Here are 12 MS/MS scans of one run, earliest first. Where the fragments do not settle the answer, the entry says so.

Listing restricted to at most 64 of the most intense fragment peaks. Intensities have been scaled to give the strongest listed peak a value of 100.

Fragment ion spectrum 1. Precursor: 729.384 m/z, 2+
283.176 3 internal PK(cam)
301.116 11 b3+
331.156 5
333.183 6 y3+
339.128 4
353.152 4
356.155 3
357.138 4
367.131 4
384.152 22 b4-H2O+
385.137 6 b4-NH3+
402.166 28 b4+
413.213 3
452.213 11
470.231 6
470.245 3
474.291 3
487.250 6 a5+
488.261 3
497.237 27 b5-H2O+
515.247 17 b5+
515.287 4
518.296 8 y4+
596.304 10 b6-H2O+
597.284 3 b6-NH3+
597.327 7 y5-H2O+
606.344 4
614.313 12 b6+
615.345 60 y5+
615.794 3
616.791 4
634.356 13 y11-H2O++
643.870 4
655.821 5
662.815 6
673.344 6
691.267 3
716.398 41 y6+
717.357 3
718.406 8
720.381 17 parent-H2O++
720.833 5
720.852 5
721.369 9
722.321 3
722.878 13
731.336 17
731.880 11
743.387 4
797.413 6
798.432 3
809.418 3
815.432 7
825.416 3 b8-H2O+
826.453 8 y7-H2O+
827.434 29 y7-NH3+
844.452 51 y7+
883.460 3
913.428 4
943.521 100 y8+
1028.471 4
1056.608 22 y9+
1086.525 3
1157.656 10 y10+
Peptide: GDQTIVQTPK(cam)GEK (confidence 70%); or anything else (confidence 30%)

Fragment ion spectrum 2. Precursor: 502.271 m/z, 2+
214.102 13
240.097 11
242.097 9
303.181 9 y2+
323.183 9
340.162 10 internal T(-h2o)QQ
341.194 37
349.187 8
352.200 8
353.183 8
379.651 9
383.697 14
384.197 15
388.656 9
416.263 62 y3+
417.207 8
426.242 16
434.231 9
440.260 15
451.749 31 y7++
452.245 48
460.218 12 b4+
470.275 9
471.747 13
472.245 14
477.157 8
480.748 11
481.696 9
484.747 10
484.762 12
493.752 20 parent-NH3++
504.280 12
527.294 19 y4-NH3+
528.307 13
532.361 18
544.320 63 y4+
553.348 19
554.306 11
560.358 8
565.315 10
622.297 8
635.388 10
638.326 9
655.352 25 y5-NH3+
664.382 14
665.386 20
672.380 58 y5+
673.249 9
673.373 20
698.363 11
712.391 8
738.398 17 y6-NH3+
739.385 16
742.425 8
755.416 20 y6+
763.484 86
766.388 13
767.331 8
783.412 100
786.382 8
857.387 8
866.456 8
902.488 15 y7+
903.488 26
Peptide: TFT(-h2o)QQLQR (confidence 90%)
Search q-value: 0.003

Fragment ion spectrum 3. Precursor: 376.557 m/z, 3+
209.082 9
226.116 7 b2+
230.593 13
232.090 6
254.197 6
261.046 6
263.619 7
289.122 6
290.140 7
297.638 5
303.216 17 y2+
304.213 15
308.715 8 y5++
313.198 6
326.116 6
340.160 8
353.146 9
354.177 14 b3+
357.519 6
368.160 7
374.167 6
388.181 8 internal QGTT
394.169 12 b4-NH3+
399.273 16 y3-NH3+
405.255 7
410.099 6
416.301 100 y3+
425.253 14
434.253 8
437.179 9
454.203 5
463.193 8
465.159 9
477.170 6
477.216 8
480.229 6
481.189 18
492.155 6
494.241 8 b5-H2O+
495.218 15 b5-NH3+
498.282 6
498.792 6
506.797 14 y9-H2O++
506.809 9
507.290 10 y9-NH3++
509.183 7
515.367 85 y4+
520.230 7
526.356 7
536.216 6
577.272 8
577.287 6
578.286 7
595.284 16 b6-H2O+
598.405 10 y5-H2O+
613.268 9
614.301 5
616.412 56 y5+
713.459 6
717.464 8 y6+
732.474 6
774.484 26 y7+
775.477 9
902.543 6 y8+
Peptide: PQQGTTVLKR (confidence 99%)
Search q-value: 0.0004
Specificity: one end was not made by the enzyme

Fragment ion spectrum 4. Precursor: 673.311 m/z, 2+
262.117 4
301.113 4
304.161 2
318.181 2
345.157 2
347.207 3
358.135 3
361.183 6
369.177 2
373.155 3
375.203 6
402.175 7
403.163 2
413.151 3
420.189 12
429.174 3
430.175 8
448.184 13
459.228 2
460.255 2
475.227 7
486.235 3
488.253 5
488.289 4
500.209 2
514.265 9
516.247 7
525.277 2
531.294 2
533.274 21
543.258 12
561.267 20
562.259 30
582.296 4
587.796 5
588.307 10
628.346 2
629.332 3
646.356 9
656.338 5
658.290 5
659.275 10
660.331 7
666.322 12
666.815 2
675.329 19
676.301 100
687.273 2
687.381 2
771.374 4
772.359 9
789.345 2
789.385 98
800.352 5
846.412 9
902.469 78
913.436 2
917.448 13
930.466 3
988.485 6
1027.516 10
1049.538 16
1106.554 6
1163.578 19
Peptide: not identified

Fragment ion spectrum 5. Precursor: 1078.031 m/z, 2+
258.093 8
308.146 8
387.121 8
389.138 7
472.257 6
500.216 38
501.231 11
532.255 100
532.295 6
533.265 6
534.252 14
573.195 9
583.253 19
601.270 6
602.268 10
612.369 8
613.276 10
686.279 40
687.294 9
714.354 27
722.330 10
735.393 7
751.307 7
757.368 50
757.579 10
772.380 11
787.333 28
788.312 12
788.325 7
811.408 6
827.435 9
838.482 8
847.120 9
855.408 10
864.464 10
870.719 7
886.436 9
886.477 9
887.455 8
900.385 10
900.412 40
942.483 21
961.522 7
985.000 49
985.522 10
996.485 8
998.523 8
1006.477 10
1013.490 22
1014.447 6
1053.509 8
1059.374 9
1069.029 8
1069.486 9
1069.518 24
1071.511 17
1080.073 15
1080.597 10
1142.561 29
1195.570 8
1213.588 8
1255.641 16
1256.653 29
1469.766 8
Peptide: unassigned

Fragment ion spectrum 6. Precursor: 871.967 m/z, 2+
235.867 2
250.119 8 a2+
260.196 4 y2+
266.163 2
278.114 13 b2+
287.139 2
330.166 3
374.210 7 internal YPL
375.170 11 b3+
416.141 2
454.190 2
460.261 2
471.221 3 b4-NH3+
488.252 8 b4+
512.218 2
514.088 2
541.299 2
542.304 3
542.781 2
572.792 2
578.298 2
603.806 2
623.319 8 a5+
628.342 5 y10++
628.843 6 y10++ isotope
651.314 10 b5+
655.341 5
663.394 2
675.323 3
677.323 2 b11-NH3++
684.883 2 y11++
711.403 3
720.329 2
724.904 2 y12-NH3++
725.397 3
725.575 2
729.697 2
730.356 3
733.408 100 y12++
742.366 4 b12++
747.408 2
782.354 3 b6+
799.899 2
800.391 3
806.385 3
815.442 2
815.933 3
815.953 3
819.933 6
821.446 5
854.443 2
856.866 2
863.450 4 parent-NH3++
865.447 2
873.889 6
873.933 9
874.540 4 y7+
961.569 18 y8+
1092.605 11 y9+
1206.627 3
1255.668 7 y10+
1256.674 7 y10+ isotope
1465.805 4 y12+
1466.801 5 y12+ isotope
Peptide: NYPLYMSTK(cam)NTILK (confidence 70%); or anything else (confidence 30%)

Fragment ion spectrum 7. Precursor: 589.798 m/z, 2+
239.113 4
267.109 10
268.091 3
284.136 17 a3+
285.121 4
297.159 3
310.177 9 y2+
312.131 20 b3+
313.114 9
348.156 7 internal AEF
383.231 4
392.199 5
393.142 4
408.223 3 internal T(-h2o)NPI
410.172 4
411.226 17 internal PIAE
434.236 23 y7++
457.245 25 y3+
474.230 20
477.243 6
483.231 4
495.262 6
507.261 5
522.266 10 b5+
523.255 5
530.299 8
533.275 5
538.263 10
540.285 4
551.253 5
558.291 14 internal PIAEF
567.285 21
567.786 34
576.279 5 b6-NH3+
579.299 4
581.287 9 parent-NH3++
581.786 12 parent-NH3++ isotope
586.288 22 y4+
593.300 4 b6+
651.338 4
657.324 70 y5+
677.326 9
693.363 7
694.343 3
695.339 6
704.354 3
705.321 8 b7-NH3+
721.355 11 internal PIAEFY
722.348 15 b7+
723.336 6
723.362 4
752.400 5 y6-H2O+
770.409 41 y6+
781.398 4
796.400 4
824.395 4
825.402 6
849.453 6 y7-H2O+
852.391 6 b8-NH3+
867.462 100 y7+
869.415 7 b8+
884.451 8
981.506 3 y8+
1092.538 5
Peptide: NT(-h2o)NPIAEFYK (confidence 85%); or anything else (confidence 15%)
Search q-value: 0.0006

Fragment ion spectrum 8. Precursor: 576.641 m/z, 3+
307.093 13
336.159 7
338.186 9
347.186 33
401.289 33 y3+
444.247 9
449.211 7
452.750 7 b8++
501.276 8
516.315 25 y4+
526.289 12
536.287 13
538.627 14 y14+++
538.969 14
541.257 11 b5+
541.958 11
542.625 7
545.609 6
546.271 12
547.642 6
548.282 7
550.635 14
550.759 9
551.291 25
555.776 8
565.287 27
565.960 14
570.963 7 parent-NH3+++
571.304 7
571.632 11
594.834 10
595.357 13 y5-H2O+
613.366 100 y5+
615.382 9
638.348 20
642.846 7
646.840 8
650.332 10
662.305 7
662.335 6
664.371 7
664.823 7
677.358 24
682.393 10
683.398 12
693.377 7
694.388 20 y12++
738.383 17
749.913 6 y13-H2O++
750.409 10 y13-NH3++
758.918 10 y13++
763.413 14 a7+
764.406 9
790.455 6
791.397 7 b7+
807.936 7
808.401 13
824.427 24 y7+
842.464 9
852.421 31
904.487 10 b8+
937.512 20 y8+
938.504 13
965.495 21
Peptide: NPEISHLLN(-nh3)NPDLLR (confidence 35%); or NPEISHLLNN(-nh3)PDLLR (confidence 35%); or anything else (confidence 30%)
The fragments leave the site open.

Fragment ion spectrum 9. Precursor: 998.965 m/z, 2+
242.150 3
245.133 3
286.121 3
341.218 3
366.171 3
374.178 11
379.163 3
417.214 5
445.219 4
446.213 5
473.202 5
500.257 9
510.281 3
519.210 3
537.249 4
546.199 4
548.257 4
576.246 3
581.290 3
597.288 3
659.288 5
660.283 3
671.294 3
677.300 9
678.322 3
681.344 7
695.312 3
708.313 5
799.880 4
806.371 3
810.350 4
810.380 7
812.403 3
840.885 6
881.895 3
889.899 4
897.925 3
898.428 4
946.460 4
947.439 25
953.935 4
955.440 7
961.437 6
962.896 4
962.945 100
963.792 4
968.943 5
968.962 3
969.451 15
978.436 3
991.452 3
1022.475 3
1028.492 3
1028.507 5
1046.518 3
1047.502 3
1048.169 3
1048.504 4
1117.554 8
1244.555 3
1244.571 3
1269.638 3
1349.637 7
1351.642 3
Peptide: unknown

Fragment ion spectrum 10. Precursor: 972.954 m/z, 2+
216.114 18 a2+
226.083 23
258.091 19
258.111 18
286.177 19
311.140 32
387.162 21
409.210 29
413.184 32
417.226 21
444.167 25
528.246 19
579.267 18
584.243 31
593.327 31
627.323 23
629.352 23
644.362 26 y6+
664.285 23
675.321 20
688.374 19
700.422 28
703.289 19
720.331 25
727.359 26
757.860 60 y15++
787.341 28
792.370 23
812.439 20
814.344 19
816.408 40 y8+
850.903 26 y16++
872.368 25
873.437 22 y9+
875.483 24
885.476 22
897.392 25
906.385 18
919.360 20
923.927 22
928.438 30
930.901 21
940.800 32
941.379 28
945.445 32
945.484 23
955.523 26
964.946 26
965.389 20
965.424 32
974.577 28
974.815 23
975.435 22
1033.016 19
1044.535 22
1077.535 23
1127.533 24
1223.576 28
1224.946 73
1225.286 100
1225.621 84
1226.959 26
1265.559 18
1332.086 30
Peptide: GWWPC(cam)VDVAGGDPELTGK selected as M+1 (confidence 60%); or anything else (confidence 40%)

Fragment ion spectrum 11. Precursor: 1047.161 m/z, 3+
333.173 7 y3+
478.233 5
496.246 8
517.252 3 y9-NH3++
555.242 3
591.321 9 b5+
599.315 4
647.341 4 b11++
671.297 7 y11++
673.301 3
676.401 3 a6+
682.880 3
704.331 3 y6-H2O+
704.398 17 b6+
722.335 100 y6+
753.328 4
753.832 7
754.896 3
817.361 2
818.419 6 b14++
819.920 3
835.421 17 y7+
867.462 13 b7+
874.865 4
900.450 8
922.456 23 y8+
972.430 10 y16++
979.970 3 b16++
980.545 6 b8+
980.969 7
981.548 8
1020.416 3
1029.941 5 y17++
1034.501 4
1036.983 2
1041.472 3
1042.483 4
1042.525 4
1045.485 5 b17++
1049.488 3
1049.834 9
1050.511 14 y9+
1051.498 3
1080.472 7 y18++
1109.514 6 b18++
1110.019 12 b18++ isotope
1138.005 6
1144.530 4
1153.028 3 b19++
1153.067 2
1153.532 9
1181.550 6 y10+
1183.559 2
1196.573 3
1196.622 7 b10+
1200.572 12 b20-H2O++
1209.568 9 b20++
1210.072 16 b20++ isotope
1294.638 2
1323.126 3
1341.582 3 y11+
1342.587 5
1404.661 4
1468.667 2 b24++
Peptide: K(me)GYEVLYLTDPVDQYC(cam)MQSLP(ox)EFEGK (confidence 90%)

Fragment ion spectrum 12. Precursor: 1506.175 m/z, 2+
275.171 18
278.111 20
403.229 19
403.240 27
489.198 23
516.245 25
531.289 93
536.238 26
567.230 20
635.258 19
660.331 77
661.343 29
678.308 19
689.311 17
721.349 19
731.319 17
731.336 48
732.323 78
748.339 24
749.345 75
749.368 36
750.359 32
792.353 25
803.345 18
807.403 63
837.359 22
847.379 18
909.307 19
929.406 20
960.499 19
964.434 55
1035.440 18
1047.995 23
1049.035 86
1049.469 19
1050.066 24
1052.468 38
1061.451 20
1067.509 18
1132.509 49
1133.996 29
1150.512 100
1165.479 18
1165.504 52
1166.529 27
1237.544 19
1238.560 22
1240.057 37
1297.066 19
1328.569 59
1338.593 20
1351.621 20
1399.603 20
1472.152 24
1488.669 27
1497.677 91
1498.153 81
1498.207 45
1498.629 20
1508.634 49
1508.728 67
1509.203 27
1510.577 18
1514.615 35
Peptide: no peptide assigned

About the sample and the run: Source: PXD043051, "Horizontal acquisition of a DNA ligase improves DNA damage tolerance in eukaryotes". organism=Adineta vaga. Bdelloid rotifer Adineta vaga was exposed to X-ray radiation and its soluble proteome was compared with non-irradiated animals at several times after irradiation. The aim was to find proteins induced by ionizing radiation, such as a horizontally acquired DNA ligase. Recorded for this sample: material: whole animal soluble protein extract. The digesting enzyme was trypsin. Spectrometer: timsTOF Pro.